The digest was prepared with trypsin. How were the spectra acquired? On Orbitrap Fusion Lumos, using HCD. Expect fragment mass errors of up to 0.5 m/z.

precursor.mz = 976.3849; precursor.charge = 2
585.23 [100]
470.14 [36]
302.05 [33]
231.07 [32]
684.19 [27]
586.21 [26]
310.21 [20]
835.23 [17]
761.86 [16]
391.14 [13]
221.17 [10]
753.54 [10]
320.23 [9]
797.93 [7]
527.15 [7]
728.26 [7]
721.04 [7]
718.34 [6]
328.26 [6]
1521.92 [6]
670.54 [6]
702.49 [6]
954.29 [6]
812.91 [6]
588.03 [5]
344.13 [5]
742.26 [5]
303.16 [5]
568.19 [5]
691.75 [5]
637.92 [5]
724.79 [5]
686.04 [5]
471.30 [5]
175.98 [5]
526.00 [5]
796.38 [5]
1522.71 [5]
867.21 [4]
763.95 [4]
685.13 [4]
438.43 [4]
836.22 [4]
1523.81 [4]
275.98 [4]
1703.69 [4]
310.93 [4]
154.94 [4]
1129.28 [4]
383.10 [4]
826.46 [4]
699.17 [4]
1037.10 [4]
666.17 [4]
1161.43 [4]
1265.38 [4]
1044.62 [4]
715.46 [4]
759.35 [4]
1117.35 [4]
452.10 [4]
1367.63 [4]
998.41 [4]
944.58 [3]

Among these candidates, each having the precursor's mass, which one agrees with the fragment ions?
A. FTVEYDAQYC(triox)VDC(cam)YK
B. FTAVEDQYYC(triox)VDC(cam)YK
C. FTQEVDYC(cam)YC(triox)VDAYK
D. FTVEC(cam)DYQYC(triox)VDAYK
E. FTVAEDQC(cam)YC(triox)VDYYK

Candidate B.

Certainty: 0.90
Ions assigned:
221.17 a2
231.07 b2-H2O
302.05 b3-H2O
310.21 y2
320.23 b3
391.14 a4
452.10 y3-H2O
470.14 y3
471.30 y3 isotope
568.19 y4-NH3
585.23 y4
586.21 y4 isotope
666.17 y5-H2O
684.19 y5
685.13 y5 isotope
835.23 y6
836.22 y6 isotope
954.29 b8
998.41 y7
1117.35 b9
1161.43 y8
1367.63 b11
1703.69 y13